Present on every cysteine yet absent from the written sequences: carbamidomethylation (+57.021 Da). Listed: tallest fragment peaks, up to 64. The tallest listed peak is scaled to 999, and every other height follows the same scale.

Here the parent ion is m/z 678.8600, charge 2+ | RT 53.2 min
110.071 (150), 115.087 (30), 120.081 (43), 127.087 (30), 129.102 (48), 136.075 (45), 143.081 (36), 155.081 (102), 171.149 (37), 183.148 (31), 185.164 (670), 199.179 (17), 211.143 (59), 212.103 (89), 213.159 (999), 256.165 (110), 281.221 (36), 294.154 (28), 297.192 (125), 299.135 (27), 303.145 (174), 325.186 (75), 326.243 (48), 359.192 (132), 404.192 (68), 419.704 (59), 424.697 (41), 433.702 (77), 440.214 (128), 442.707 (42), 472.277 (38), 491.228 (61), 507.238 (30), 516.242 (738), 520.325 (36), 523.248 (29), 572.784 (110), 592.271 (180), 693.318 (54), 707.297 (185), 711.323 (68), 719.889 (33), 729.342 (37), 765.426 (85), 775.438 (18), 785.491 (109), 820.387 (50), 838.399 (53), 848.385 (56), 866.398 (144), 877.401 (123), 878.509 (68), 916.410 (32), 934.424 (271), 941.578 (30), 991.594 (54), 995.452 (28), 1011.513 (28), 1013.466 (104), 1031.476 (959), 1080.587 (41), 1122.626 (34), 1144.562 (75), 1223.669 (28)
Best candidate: LVIPGGIDTSTHF
Reliability: firm, 99%
Intensity explained: 74%
Backbone bonds with an ion: 10 of 12
Protein's organism: Homo sapiens
Fragment matches: 110.071 [immonium H], 120.081 [immonium F], 127.087 [int PG-CO], 155.081 [int PG], 183.148 [int IP-CO], 185.164 [a2], 211.143 [int IP], 212.103 [int PGG], 213.159 [b2], 303.145 [y2], 325.186 [int IPGG], 326.243 [b3], 404.192 [y3], 440.214 [int PGGID], 491.228 [y4], 507.238 [y10-H2O^2], 516.242 [y10^2], 572.784 [y11^2], 592.271 [y5], 707.297 [y6], 820.387 [y7], 877.401 [y8], 916.410 [y9-H2O], 934.424 [y9], 1013.466 [y10-H2O], 1031.476 [y10], 1144.562 [y11]

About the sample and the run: This one is from Homo sapiens. MS2 fragmentation method: HCD.